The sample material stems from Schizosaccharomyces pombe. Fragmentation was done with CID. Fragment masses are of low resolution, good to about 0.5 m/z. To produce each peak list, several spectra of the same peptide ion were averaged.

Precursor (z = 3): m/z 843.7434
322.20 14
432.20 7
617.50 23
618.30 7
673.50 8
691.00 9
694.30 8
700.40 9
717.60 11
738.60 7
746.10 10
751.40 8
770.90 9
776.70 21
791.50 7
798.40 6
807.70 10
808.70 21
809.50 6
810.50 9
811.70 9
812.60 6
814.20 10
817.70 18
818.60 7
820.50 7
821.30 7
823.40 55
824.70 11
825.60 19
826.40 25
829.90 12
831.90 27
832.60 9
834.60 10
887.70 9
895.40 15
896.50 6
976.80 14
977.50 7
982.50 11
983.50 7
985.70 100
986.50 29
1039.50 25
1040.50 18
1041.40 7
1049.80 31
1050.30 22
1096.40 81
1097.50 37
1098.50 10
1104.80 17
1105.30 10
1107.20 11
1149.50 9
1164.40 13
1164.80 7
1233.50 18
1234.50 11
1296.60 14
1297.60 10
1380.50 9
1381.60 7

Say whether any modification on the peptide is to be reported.
No, none.

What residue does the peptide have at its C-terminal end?
Arginine, R.

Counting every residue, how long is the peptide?
Residues: 23.

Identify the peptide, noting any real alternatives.
TTNDKPVFFVFHGGSGSSVNEFR [near certain]

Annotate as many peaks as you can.
322.20 -> y2+, 432.20 -> b4+, 617.50 -> y12++, 691.00 -> y13++, 717.60 -> b12++, 738.60 -> y20+++, 746.10 -> b13++, 751.40 -> y6+, 814.20 -> y15++, 817.70 -> b15++, 887.70 -> y16++, 895.40 -> y8+, 896.50 -> y8+ 13C, 982.50 -> y9+, 983.50 -> y9+ 13C, 985.70 -> y18++, 1039.50 -> y10+, 1040.50 -> y10+ 13C, 1049.80 -> y19++, 1096.40 -> y11+, 1097.50 -> y11+ 13C, 1104.80 -> b21++, 1107.20 -> y20++, 1149.50 -> b10+, 1164.40 -> y21++, 1233.50 -> y12+, 1234.50 -> y12+ 13C, 1296.60 -> b11+, 1297.60 -> b11+ 13C, 1380.50 -> y13+, 1381.60 -> y13+ 13C